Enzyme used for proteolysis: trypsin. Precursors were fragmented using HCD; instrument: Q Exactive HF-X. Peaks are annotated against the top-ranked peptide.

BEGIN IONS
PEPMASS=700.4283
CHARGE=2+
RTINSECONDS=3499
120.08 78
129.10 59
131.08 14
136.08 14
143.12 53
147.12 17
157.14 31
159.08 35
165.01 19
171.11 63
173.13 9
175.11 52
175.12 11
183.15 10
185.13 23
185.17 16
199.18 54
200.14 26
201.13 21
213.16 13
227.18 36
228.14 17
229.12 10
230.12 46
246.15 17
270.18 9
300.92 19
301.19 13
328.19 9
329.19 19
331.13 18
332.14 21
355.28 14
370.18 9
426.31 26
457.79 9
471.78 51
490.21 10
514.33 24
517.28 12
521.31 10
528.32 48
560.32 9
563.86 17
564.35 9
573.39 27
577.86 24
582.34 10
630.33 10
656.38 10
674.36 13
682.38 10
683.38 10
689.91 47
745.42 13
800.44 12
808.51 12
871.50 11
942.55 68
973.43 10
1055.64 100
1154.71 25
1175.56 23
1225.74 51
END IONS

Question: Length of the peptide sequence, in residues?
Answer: 15 amino acid residues.

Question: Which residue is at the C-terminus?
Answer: The residue is glycine (G).

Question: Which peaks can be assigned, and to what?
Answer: 1055.64 = b11 | 120.08 = imm(F) | 942.55 = b10 | 175.11 = y2 | 471.78 = b10++ | 1225.74 = b13 | 528.32 = b11++ | 573.39 = b5 | 426.31 = b4 | 1154.71 = b12 | 577.86 = b12++ | 246.15 = y3 | 228.14 = y3-H2O | 355.28 = b3 | 270.18 = int. VAV

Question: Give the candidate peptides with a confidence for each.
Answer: KLLAFSGPGALVAVG, probability 99%

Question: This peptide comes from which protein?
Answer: Divalent metal cation transporter MntH (mntH, A0AB35FXP4, Leuconostoc gelidum), residues 40 to 54 (shared; other genes: 1).

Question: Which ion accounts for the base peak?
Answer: The ion b11 gives the peak at m/z 1055.64; it corresponds to the first 11 residues (KLLAFSGPGAL), charge 1+.

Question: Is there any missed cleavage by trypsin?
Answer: 1 missed: after K1.

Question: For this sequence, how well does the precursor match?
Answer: Error +13.2 ppm vs. calculated m/z 700.4190.